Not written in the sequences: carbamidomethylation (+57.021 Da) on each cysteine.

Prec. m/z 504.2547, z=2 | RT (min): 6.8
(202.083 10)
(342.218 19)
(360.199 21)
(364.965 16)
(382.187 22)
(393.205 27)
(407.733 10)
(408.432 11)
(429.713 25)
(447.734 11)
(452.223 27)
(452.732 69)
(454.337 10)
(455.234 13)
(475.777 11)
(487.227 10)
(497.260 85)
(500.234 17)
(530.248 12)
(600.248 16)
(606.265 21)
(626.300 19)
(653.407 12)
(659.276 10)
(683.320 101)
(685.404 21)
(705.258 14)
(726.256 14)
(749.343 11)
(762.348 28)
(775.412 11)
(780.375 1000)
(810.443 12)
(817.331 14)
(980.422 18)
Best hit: NLPGEHGQR (almost certain, 99%)
Modifications: none
Elemental formula: C41H66N16O14
Bond coverage: 5 of 8
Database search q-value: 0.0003
Precursor neutral mass: 1006.495 Da
Assigned peaks:
360.199,y3+
497.260,y4+
606.265,int(PGEHGQ)
626.300,y5+
683.320,y6+
780.375,y7+

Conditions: Organism of origin: Homo sapiens. Protein cleavage by trypsin. Measurements were performed with maXis as the instrument.